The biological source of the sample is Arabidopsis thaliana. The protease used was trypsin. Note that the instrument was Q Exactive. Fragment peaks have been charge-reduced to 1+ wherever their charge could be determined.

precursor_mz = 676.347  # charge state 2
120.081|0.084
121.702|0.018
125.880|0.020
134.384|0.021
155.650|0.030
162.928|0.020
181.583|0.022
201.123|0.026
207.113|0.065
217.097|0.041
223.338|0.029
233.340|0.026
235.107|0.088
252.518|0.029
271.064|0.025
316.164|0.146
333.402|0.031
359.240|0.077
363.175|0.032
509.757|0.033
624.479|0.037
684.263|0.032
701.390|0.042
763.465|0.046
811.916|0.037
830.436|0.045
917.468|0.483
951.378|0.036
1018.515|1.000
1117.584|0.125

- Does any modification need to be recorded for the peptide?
  The answer is no.

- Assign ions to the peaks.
  y3 +LAR (359.240) | y6 +NLD (701.390) | y7 +E (830.436) | y8 +S (917.468) | y9 +T (1018.515) | y9(2+) (509.757) | y10 +V (1117.584) | b2 +FS (235.107) | b2-18 (217.097) | b3-18 (316.164) | a2 (207.113) | internal VT (201.123) | imm(F) (120.081)

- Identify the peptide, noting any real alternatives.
  FSVTSENLDLAR - 99%

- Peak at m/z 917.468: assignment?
  mz=917.468; ion=y8; description=the last 8 residues (SENLDLAR), charge 1+

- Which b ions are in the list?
  b2.

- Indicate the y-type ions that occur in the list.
  y3, y6, y7, y8, y9 and y10.